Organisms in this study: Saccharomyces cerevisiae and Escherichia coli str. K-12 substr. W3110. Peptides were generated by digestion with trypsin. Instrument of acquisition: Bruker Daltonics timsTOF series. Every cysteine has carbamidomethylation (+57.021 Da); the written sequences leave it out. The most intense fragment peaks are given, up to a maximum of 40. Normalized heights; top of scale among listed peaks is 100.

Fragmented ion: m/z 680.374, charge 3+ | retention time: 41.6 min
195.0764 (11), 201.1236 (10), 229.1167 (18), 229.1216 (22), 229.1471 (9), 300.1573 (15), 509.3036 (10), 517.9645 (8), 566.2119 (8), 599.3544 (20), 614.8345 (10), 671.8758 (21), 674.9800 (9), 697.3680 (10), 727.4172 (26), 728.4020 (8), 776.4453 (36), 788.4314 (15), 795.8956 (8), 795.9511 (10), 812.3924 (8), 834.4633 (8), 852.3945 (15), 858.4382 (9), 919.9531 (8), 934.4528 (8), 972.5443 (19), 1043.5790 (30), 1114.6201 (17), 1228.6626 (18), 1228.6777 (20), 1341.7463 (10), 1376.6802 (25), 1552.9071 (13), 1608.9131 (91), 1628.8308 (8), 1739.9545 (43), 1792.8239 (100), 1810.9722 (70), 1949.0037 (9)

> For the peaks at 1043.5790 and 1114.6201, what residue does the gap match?
The difference is 71.0411, which corresponds to alanine (A), residue mass 71.0371.

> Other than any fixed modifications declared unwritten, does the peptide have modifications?
Nope.

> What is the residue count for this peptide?
It has 19 residues.

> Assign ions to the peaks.
* 788.4314 = y6
* 972.5443 = y8 +AL
* 1043.5790 = y9 +A
* 1114.6201 = y10 +A
* 1228.6626 = y11 +N
* 614.8345 = y11(2+)
* 1341.7463 = y12 +I
* 776.4453 = y14(2+) +PL
* 1608.9131 = y15 +G
* 1739.9545 = y16 +M
* 1810.9722 = y17 +A
* 229.1167 = b2 +DI
* 300.1573 = b3 +A
* 795.9511 = y15-H2O(2+)
* 201.1236 = a2
* 509.3036 = PLINA internal

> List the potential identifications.
DIAMGPLINAAALERVEQK, probability 0.90

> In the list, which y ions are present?
y6, y8, y9, y10, y11, y12, y14, y15, y16 and y17.

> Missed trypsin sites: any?
Cleavage was missed after R15, for a total of 1.

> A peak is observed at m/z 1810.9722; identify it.
For m/z 1810.9722, the assignment is y17: the last 17 residues (AMGPLINAAALERVEQK), charge 1+.

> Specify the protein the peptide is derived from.
Lactaldehyde dehydrogenase (aldA, P25553, Escherichia coli), residues 322 to 340.